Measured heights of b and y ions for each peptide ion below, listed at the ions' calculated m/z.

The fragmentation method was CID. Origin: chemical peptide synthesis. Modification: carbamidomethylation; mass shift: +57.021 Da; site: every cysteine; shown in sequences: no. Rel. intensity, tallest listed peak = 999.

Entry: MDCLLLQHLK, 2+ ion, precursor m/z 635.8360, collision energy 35
512.8022 : 999 <y8 2+>
751.4825 : 744 <y6>
525.3143 : 427 <y4>
407.1053 : 396 <b3>
397.2558 : 338 <y3>
864.5665 : 323 <y7>
1124.5591 : 290 <b9>
570.3157 : 186 <y9 2+>
1011.4750 : 181 <b8>
746.3575 : 176 <b6>
520.1894 : 176 <b4>
1024.5972 : 135 <y8>
260.1969 : 109 <y2>
874.4161 : 74 <b7>
1139.6241 : 64 <y9>
247.0747 : 50 <b2>
506.2411 : 25 <b8 2+>
562.7832 : 14 <b9 2+>
638.3984 : 13 <y5>
376.2449 : 9 <y6 2+>
432.7869 : 4 <y7 2+>
319.7029 : 2 <y5 2+>

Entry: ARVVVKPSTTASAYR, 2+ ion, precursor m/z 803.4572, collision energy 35
953.4687 : 999 <y9>
1081.5636 : 369 <y10>
653.4457 : 360 <b6>
1378.7689 : 300 <y13>
1180.6321 : 223 <y11>
525.3508 : 218 <b5>
1431.7954 : 203 <b14>
1279.7004 : 187 <y12>
750.4985 : 184 <b7>
409.2194 : 112 <y3>
769.3839 : 87 <y7>
426.2823 : 87 <b4>
856.4159 : 84 <y8>
634.8697 : 66 <b13 2+>
327.2139 : 65 <b3>
1268.7321 : 64 <b13>
716.4014 : 60 <b14 2+>
496.2514 : 59 <y4>
668.3362 : 59 <y6>
938.5782 : 54 <b9>
567.2885 : 51 <y5>
1110.6630 : 51 <b11>
541.2855 : 46 <y10 2+>
640.3539 : 46 <y12 2+>
590.8196 : 44 <y11 2+>
1197.6949 : 40 <b12>
338.1823 : 32 <y2>
228.1455 : 26 <b2>
1039.6259 : 26 <b10>
599.3511 : 26 <b12 2+>
837.5305 : 23 <b8>
419.2689 : 22 <b8 2+>
520.3166 : 19 <b10 2+>
477.2380 : 14 <y9 2+>
385.1956 : 8 <y7 2+>

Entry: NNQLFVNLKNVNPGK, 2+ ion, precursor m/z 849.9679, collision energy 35
1398.7488 : 999 <b12>
983.5632 : 862 <y9>
1229.7001 : 853 <y11>
1082.6317 : 717 <y10>
301.1870 : 532 <y3>
1284.7059 : 471 <b11>
628.3413 : 464 <y6>
756.4363 : 380 <y7>
1342.7842 : 293 <y12>
415.2299 : 285 <y4>
357.1517 : 274 <b3>
470.2358 : 259 <b4>
869.5203 : 216 <y8>
735.9250 : 210 <y13 2+>
943.4996 : 208 <b8>
792.9465 : 193 <y14 2+>
716.3726 : 143 <b6>
617.3042 : 140 <b5>
671.8957 : 104 <y12 2+>
1185.6375 : 93 <b10>
514.2984 : 81 <y5>
776.9152 : 79 <b14 2+>
1071.5946 : 79 <b9>
830.4155 : 59 <b7>
615.3537 : 49 <y11 2+>
748.4044 : 41 <b13 2+>
1470.8428 : 39 <y13>
593.3224 : 30 <b10 2+>
541.8195 : 24 <y10 2+>
1552.8230 : 19 <b14>
492.2853 : 12 <y9 2+>
536.3009 : 7 <b9 2+>
435.2638 : 7 <y8 2+>
1495.8016 : 3 <b13>
229.0931 : 1 <b2>

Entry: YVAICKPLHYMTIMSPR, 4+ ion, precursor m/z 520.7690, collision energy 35
607.2908 : 999 <b5>
739.3702 : 265 <b12 2+>
490.2442 : 215 <y4>
795.9122 : 173 <b13 2+>
359.2037 : 115 <y3>
263.1390 : 70 <b2>
493.2492 : 54 <b12 3+>
459.5667 : 36 <b11 3+>
704.3760 : 32 <y6>
582.9666 : 30 <y14 3+>
603.3283 : 29 <y5>
603.6347 : 29 <b15 3+>
245.6257 : 28 <y4 2+>
272.1717 : 21 <y2>
861.4324 : 19 <b14 2+>
673.3414 : 18 <y11 2+>
623.3260 : 16 <b10 2+>
688.8463 : 12 <b11 2+>
415.8865 : 11 <b10 3+>
541.7944 : 10 <b9 2+>
334.1761 : 9 <b3>
817.4042 : 8 <y13 2+>
302.1678 : 7 <y5 2+>
447.2602 : 6 <b4>
835.4164 : 6 <y7>
499.7435 : 5 <y8 2+>
473.2650 : 5 <b8 2+>
545.2719 : 5 <y13 3+>
352.6916 : 5 <y6 2+>
175.1190 : 4 <y1>
737.3889 : 4 <y12 2+>
449.2300 : 3 <y11 3+>
361.5320 : 3 <b9 3+>
998.4798 : 2 <y8>
180.1055 : 2 <y3 2+>
624.8150 : 2 <y10 2+>
416.7229 : 2 <b7 2+>
416.8791 : 2 <y10 3+>
418.2119 : 1 <y7 2+>
379.1844 : 1 <y9 3+>
368.1965 : 1 <b6 2+>
904.9484 : 1 <b15 2+>
735.3858 : 1 <b6>
873.9462 : 1 <y14 2+>
945.5226 : 1 <b8>
1082.5815 : 1 <b9>

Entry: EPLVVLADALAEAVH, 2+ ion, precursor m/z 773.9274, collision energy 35
1009.5313 : 999 <y10>
896.4472 : 863 <y9>
1108.5997 : 809 <y11>
825.4101 : 507 <y8>
526.2620 : 233 <y5>
639.3461 : 162 <y6>
710.3832 : 161 <y7>
651.4076 : 129 <b6>
455.2249 : 114 <y4>
1021.5928 : 110 <b10>
1092.6299 : 101 <b11>
722.4447 : 94 <b7>
538.3235 : 91 <b5>
1207.6681 : 84 <y12>
908.5088 : 67 <b9>
1221.6725 : 51 <b12>
1391.7781 : 47 <b14>
837.4716 : 44 <b8>
1292.7096 : 21 <b13>
1320.7522 : 18 <y13>
709.4061 : 9 <y14 2+>
660.8797 : 4 <y13 2+>
413.2087 : 3 <y8 2+>
355.6952 : 3 <y7 2+>
448.7273 : 1 <y9 2+>
1417.8049 : 1 <y14>

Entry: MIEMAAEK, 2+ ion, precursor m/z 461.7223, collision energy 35
678.3127 : 999 <y6>
245.1318 : 228 <b2>
791.3968 : 141 <y7>
549.2701 : 88 <y5>
374.1744 : 53 <b3>
418.2296 : 28 <y4>
347.1925 : 25 <y3>
576.2520 : 13 <b5>
776.3317 : 13 <b7>
396.2020 : 11 <y7 2+>
505.2149 : 9 <b4>
647.2891 : 8 <b6>
276.1554 : 8 <y2>
147.1128 : 5 <y1>
339.6600 : 3 <y6 2+>

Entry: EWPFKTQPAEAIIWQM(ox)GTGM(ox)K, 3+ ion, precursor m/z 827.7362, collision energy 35
970.4121 : 999 <y8>
756.3983 : 990 <b13 2+>
784.3328 : 770 <y7>
1083.4962 : 753 <y9>
1083.5398 : 753 <y19 2+>
698.8336 : 460 <y12 2+>
656.2742 : 448 <y6>
699.8563 : 447 <b12 2+>
542.2517 : 438 <y9 2+>
598.7938 : 403 <y10 2+>
1168.0480 : 402 <b20 2+>
634.3123 : 401 <y11 2+>
643.3142 : 391 <b11 2+>
789.3930 : 385 <b6>
917.4516 : 358 <b7>
734.3522 : 350 <y13 2+>
1085.5415 : 284 <b9>
485.7097 : 281 <y8 2+>
509.2388 : 268 <y5>
913.4672 : 257 <b15 2+>
607.7957 : 236 <b10 2+>
849.4379 : 225 <b14 2+>
1285.6212 : 214 <b11>
688.3453 : 209 <b5>
1035.0133 : 208 <y18 2+>
986.9849 : 186 <b16 2+>
395.2001 : 185 <b6 2+>
452.2173 : 179 <y4>
961.4791 : 170 <y17 2+>
413.1819 : 170 <b3>
543.2744 : 152 <b9 2+>
1196.5802 : 137 <y10>
459.2294 : 131 <b7 2+>
316.1292 : 120 <b2>
897.4317 : 120 <y16 2+>
1014.5043 : 108 <b8>
1267.6173 : 104 <y11>
1396.6599 : 103 <y12>
351.1697 : 101 <y3>
294.1482 : 96 <y2>
560.2504 : 94 <b4>
1094.5303 : 88 <b19 2+>
846.9078 : 69 <y15 2+>
1398.7052 : 66 <b12>
1511.7893 : 62 <b13>
507.7558 : 46 <b8 2+>
1467.6970 : 39 <y13>
255.1230 : 30 <y5 2+>
1697.8687 : 20 <b14>
1214.5841 : 15 <b10>

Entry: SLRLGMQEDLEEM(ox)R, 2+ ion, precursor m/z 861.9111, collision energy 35
1030.4987 : 999 <b9>
1401.6678 : 390 <b12>
693.3236 : 384 <y5>
808.3505 : 283 <y6>
1272.6252 : 229 <b11>
786.4291 : 199 <b7>
915.4717 : 159 <b8>
818.3951 : 150 <y13 2+>
322.1544 : 91 <y2>
451.1969 : 72 <y3>
761.8531 : 66 <y12 2+>
1548.7032 : 54 <b13>
701.3376 : 52 <b12 2+>
1143.5826 : 51 <b10>
1366.5978 : 49 <y11>
774.8553 : 45 <b13 2+>
1253.5137 : 38 <y10>
580.2396 : 37 <y4>
357.2245 : 36 <b3>
658.3705 : 34 <b6>
1065.4517 : 28 <y8>
470.3085 : 28 <b4>
527.3300 : 23 <b5>
515.7529 : 21 <b9 2+>
937.3931 : 20 <y7>
572.2950 : 18 <b10 2+>
469.2002 : 16 <y7 2+>
627.2605 : 16 <y10 2+>
533.2295 : 15 <y8 2+>
1196.4922 : 15 <y9>
458.2395 : 9 <b8 2+>
1522.6989 : 3 <y12>

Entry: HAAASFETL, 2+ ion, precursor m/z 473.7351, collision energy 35
408.1878 : 999 <b8 2+>
714.3206 : 530 <b7>
815.3682 : 318 <b8>
233.1496 : 276 <y2>
585.2780 : 61 <b6>
357.6639 : 59 <b7 2+>
362.1922 : 32 <y3>
438.2096 : 32 <b5>
351.1775 : 27 <b4>
293.1426 : 22 <b6 2+>
509.2606 : 21 <y4>
596.2926 : 12 <y5>
667.3297 : 5 <y6>
280.1404 : 4 <b3>
209.1033 : 2 <b2>
738.3668 : 1 <y7>
176.0924 : 1 <b4 2+>

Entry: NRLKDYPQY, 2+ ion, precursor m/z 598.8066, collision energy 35
627.3573 : 999 <b5>
790.4206 : 690 <b6>
570.2559 : 685 <y4>
407.1925 : 475 <y3>
508.2696 : 308 <b8 2+>
512.3303 : 177 <b4>
395.7140 : 78 <b6 2+>
271.1513 : 71 <b2>
444.2403 : 68 <b7 2+>
384.2354 : 64 <b3>
887.4734 : 63 <b7>
310.1397 : 60 <y2>
926.4618 : 44 <y7>
813.3777 : 31 <y6>
541.7851 : 18 <y8 2+>
182.0812 : 18 <y1>
1015.5320 : 14 <b8>
685.2828 : 12 <y5>
463.7346 : 6 <y7 2+>
314.1823 : 6 <b5 2+>
1082.5629 : 5 <y8>

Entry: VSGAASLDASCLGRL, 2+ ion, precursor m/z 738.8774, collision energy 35
891.4353 : 999 <y8>
673.3301 : 954 <b14 2+>
1091.5514 : 695 <y10>
705.3712 : 488 <y6>
776.4083 : 443 <y7>
1004.5193 : 433 <y9>
618.3392 : 346 <y5>
1162.5885 : 334 <y11>
345.2245 : 284 <y3>
458.3085 : 211 <y4>
701.3464 : 194 <b8>
586.3195 : 158 <b7>
1132.5303 : 155 <b12>
645.8271 : 120 <y13 2+>
772.3835 : 112 <b9>
386.2034 : 110 <b5>
288.2030 : 107 <y2>
689.3432 : 105 <y14 2+>
1189.5518 : 86 <b13>
1019.4462 : 80 <b11>
859.4156 : 75 <b10>
315.1663 : 57 <b4>
1290.6471 : 53 <y13>
473.2354 : 42 <b6>
617.3165 : 30 <y12 2+>
1233.6256 : 25 <y12>
581.7979 : 19 <y11 2+>
244.1292 : 14 <b3>
546.2793 : 12 <y10 2+>
1377.6791 : 8 <y14>
446.2213 : 6 <y8 2+>
502.7633 : 4 <y9 2+>
1345.6528 : 4 <b14>

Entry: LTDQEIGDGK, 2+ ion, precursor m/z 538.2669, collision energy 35
861.3948 : 999 <y8>
376.1827 : 433 <y4>
215.1390 : 251 <b2>
489.2667 : 241 <y5>
962.4425 : 231 <y9>
618.3093 : 199 <y6>
872.3996 : 188 <b8>
204.1343 : 172 <y2>
746.3679 : 165 <y7>
700.3512 : 155 <b6>
587.2672 : 134 <b5>
481.7249 : 86 <y9 2+>
431.2010 : 83 <y8 2+>
458.2245 : 77 <b4>
319.1612 : 65 <y3>
330.1660 : 45 <b3>
757.3727 : 26 <b7>
929.4211 : 10 <b9>
245.1370 : 2 <y5 2+>

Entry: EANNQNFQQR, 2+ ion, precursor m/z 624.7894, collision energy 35
692.3475 : 999 <y5>
431.2361 : 956 <y3>
578.3045 : 597 <y4>
303.1775 : 544 <y2>
524.7496 : 502 <y8 2+>
820.4060 : 295 <y6>
557.2314 : 169 <b5>
467.7281 : 157 <y7 2+>
934.4490 : 119 <y7>
1074.4600 : 84 <b9>
429.1729 : 84 <b4>
946.4013 : 73 <b8>
818.3428 : 65 <b7>
560.2681 : 56 <y9 2+>
671.2744 : 50 <b6>
315.1299 : 33 <b3>
1048.4918 : 24 <y8>
410.7067 : 16 <y6 2+>
175.1190 : 15 <y1>
201.0870 : 9 <b2>